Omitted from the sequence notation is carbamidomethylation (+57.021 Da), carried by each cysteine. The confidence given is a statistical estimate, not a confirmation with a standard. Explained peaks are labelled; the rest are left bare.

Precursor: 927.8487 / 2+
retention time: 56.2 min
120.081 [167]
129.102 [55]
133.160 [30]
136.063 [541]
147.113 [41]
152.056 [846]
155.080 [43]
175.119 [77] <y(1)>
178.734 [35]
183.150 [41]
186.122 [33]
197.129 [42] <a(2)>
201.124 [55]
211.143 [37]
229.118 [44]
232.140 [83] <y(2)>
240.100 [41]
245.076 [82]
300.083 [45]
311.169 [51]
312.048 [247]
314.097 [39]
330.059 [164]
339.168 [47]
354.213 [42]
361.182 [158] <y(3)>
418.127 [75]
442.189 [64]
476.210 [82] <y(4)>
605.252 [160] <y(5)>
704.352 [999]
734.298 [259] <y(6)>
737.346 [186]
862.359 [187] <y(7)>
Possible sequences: {"(pyro)-QLLDS(ph)DEEQEEDEGR": "99%"}
PTMs: cyclisation to pyroglutamate on the N-terminus and phosphorylation on S5
Molecular formula: C70H108N19O38P
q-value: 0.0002
Protein: Protein timeless homolog (TIMELESS, Q9UNS1)
Residues: 1169-1183
Order not fixed by the main ion series: Q1-E8

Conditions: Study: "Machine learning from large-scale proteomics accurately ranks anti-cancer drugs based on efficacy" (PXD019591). Sample origin: Homo sapiens. Conditions of this sample: material: cancer cell line. Digestion enzyme: trypsin. Mass spectrometer: Q Exactive Plus.